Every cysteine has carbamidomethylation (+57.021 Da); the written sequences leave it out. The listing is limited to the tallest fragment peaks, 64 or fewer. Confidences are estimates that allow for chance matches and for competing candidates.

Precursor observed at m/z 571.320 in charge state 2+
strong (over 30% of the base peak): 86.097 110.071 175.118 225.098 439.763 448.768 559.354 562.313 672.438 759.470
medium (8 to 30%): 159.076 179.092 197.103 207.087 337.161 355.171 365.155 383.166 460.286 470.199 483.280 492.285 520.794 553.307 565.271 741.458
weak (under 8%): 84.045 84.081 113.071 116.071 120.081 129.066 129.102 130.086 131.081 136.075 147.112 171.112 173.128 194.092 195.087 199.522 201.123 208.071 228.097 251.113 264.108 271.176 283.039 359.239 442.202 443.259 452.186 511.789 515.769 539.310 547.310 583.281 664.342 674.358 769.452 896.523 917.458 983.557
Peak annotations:
* 759.470 = y7
* 110.071 = immonium H
* 672.438 = y6
* 559.354 = y5
* 562.313 = p-18^2+
* 225.098 = internal SH
* 175.118 = y1
* 448.768 = y8^2+
* 86.097 = immonium L/I
* 439.763 = y8-18^2+
* 460.286 = y4
* 355.171 = a4
* 383.166 = b4
* 520.794 = y10^2+
* 470.199 = b5
* 492.285 = y9^2+
* 483.280 = y9-18^2+
* 197.103 = internal SH-28
* 365.155 = b4-18
* 159.076 = b2
* 741.458 = y7-18
* 565.271 = b6-18
* 207.087 = internal SH-18
* 896.523 = y8
* 359.239 = y3
* 271.176 = y2-17
* 442.202 = a5
* 583.281 = b6
* 452.186 = b5-18
* 511.789 = y10-18^2+
* 983.557 = y9
* 131.081 = a2
* 228.097 = b3-18
* 173.128 = internal SL-28
* 443.259 = y4-17
* 664.342 = b7-18
* 201.123 = internal SL
Best hit: TGSHSLVTALR
Assignment confidence: high, 99%
Theoretical neutral mass: 1140.6251 Da
Matched intensity: 82%
Bonds covered: 9 of 10
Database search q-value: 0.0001
Protein match: Chromosome 11 open reading frame 54 (C11orf54, A0A671U1P1)
Location: 183-193
Precursor neutral mass: 1140.625 Da
Order not fixed by the main ion series: A9-L10

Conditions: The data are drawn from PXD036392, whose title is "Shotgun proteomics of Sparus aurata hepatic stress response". This sample is of Sparus aurata origin. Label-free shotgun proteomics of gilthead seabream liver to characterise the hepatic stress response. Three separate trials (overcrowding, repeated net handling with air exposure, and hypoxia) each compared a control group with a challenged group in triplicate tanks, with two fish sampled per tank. Recorded for this sample: material: liver; trial: overcrowding; time: 54 days. Digestion enzyme: trypsin. Acquisition was done on Q Exactive.